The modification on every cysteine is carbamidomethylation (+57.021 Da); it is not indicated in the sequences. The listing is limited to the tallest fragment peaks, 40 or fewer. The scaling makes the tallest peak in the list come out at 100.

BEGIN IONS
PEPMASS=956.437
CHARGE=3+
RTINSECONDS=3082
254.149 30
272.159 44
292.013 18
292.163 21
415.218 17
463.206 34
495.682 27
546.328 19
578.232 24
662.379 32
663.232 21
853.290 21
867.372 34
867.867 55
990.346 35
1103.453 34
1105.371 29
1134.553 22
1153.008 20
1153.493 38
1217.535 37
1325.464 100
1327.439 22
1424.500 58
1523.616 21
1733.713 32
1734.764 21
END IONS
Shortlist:
1. AVTYKVDVEEPLVVGYDHCDDCQR (0.90)
PTMs: only the fixed ones
Theoretical neutral mass: 2866.2902 Da
From protein: CENP-V/GFA domain-containing protein (ASPBRDRAFT_131017, A0A1L9UD32)
Residues: 11-34
Species: Aspergillus brasiliensis
Neutral mass: 2866.289 Da
What each peak is:
ion	m/z
b3-H2O	254.149
b3	272.159
internal-YK	292.163
y3	463.206
y7++	495.682
y4	578.232
b6	662.379
y10++	663.232
y6	853.290
y14++	867.372
y14++ 13C	867.867
y7	990.346
y18++	1103.453
y8	1105.371
b10	1134.553
y19++	1153.008
y10	1325.464
y12	1523.616
y14	1733.713

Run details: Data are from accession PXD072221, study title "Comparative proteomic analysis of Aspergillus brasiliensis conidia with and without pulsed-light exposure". In terms of species, the sample is from Aspergillus brasiliensis CBS 101740. Sample details: strain: CBS 101740; material: conidia; treatment: untreated control; dose: 0 J/cm2. The sample was digested using trypsin. Spectra were acquired on Q Exactive HF.